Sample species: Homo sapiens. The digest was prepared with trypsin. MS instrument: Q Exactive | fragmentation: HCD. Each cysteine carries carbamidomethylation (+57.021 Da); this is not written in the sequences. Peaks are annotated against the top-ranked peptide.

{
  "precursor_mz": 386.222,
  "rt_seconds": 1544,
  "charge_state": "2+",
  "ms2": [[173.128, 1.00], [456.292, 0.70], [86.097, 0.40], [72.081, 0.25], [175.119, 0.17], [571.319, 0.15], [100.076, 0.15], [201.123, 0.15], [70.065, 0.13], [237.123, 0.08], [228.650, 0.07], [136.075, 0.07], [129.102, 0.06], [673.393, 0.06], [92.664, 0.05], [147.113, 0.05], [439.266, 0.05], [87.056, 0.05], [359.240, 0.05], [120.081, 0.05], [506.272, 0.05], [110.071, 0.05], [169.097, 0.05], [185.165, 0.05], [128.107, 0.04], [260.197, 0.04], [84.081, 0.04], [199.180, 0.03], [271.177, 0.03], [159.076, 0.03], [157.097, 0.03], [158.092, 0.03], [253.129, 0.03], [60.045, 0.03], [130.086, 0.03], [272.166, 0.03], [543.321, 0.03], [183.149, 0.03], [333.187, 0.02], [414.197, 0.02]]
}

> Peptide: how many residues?
7 amino acid residues.

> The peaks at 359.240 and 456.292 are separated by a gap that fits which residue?
The step is 97.052; proline (P) has residue mass 97.053 and matches it.

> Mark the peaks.
a1 = 60.05; Imm-P = 70.07; Imm-L/I = 86.10; y1-NH3 = 158.09; int PA = 169.10; a2 = 173.13; y1 = 175.12; b2 = 201.12; y4^2 = 228.65; y2-NH3 = 271.18; y3 = 359.24; y4-NH3 = 439.27; y4 = 456.29; y5 = 571.32

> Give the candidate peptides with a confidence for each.
SIDPALR - 95%

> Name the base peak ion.
The identity of the m/z 173.128 peak is a2: the first 2 residues (SI), charge 1+, minus CO.